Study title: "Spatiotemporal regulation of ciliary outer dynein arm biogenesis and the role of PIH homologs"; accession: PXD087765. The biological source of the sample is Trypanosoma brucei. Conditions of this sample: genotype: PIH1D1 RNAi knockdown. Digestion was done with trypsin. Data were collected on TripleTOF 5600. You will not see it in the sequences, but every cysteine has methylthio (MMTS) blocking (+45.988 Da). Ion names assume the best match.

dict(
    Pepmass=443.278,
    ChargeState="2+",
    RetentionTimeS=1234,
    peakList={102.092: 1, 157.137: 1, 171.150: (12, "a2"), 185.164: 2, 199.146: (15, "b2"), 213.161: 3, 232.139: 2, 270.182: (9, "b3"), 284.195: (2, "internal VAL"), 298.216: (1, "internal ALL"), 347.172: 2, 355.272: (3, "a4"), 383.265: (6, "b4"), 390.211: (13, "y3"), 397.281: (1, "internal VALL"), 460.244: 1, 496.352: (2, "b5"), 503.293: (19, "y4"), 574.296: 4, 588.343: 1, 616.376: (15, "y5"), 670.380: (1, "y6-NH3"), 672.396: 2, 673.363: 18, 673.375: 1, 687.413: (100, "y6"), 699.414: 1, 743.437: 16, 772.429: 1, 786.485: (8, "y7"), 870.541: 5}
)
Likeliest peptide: VVALLSQR (confidence 99%)
Molecular formula: C39H72N12O11
Matched intensity: 77%
Source protein: Translation initiation factor eIF2B subunit delta (Tb11.1400, Q4FKA6)
Residues: 302-309
Protein's organism: Trypanosoma brucei
Measured neutral mass: 884.541 Da